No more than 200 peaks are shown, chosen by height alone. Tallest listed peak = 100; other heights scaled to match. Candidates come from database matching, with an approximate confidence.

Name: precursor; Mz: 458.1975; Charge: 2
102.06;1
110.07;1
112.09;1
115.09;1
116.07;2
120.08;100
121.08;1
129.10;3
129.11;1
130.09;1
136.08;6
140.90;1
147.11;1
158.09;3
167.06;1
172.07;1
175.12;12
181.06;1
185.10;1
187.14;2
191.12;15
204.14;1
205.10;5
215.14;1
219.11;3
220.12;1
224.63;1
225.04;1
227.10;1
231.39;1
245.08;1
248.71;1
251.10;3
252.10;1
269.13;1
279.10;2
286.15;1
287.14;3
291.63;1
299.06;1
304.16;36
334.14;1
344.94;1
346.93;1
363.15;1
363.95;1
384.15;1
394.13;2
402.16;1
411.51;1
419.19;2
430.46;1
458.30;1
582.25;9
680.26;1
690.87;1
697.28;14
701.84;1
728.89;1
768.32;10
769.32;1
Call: FADYDER (0.99)
PTMs: none
Calculated monoisotopic mass: 914.3770 Da
Share of listed intensity explained: 88%
Protein: Peptidase S24-like protein (TPHV1_30110, A0A0B7GZ27)
Observed mass: 914.380 Da
Order not shown by the fragments: none
Fragment matches: {"102.06": "immonium E", "112.09": "immonium R-NH3", "120.08": "immonium F", "121.08": "immonium F M+1", "136.08": "immonium Y", "158.09": "y1-NH3", "175.12": "y1", "191.12": "a2", "219.11": "b2", "220.12": "b2 M+1", "245.08": "int. DE", "251.10": "int. DY-CO", "279.10": "int. DY", "286.15": "y2-H2O", "287.14": "y2-NH3", "291.63": "y4^2+", "304.16": "y2", "334.14": "b3", "394.13": "int. DYD", "402.16": "y3-NH3", "419.19": "y3", "582.25": "y4", "697.28": "y5", "768.32": "y6", "769.32": "y6 M+1"}

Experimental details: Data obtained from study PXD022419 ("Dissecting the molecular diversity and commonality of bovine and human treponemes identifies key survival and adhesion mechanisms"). Sample conditions: material: cell pellet. Cleaved with trypsin. The instrument in this experiment was Q Exactive.